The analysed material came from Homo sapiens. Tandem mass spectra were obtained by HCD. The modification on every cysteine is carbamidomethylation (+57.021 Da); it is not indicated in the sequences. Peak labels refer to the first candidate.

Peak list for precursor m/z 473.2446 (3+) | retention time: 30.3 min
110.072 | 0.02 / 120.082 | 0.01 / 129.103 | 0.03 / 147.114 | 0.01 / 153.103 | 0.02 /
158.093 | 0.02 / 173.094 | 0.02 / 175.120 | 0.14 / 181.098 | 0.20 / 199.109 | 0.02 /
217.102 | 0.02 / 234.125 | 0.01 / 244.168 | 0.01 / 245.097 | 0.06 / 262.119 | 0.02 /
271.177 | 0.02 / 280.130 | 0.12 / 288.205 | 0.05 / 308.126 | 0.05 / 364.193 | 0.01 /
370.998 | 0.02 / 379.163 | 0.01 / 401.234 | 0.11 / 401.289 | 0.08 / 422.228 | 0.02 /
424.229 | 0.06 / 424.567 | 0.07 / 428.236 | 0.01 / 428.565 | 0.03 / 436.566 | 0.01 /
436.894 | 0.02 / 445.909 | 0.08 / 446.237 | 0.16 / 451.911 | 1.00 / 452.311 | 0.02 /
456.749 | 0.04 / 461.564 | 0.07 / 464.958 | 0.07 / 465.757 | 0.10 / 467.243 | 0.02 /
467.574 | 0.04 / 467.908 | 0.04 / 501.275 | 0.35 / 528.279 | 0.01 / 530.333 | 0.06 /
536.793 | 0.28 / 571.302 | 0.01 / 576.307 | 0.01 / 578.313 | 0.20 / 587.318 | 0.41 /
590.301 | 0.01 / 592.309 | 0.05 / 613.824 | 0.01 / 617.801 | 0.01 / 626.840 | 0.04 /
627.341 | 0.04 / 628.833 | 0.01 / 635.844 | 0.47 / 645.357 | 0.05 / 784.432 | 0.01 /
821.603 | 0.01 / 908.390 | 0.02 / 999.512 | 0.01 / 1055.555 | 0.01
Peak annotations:
mz,ion
175.120,y1 +R
288.205,y2 +L
401.289,y3 +I
530.333,y4 +E
645.357,y5 +D
401.234,y6(2+) +R
465.757,y7(2+) +E
501.275,y8(2+) +A
536.793,y9(2+) +A
587.318,y10(2+) +T
635.844,y11(2+) +P
424.229,y11(3+)
245.097,b2 +M(+15.99)P
158.093,y1-NH3
271.177,y2-NH3
784.432,y6-NH3
456.749,y7-H2O(2+)
1055.555,y9-NH3
528.279,y9-NH3(2+)
578.313,y10-H2O(2+)
626.840,y11-H2O(2+)
181.098,b2-CH4SO
217.102,a2
451.911,parent-CH4SO(3+)
467.243,parent-H2O(3+)
467.574,parent-NH3(3+)
173.094,TA internal
199.109,PT internal
424.567,y11(3+)+i
467.908,parent-NH3(3+)+i
627.341,y11-H2O(2+)+i
Match: M(+15.99)PTAAERDEILR (secure)
PTMs: oxidation on M1; Formula: C58H100N18O21S; Theoretical neutral mass: 1416.7031 Da; Mass error: +6.2 ppm; Bond coverage: 11 of 11; Taxon: Homo sapiens; Residues whose order the peaks leave open: none